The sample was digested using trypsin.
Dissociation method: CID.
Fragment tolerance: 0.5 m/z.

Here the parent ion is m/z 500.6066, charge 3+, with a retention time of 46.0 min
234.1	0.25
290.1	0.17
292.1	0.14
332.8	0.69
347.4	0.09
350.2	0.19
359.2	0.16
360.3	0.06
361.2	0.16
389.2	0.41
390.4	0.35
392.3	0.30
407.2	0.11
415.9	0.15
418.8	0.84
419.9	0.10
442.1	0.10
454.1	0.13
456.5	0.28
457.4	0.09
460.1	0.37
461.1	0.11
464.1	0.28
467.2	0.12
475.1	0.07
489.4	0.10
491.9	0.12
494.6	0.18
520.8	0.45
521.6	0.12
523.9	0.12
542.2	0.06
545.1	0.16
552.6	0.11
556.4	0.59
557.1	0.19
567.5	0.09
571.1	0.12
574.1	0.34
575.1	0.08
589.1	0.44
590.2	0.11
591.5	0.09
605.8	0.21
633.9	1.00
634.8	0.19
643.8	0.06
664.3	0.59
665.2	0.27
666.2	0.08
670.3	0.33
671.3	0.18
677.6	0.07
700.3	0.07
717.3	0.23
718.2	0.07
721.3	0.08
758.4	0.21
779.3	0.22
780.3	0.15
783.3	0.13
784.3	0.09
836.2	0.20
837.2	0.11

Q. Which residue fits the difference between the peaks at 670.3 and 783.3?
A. A gap of 113.0 fits leucine or isoleucine (L/I), residue mass 113.1.

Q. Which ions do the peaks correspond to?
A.
y2	290.1
y3	389.2
y4	460.1
y5	589.1
y6	717.3
y6++	359.2
b6	670.3
b7	783.3
b7++	392.3
b9++	520.8
b10++	556.4
b11++	605.8
y6-NH3	700.3
b4 or y4-H2O	442.1
b8++ or y8-H2O++	456.5
b5 or y5-H2O	571.1
precursor-H2O+++	494.6
y4 iso1	461.1
y5 iso1	590.2
b6 iso1	671.3
y6 iso1	718.2

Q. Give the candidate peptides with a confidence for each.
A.
* KAEIEVLQEAVDR: 0.99

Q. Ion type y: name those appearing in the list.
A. y2, y3, y4, y5 and y6.

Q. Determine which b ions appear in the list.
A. b6, b7, b9, b10 and b11.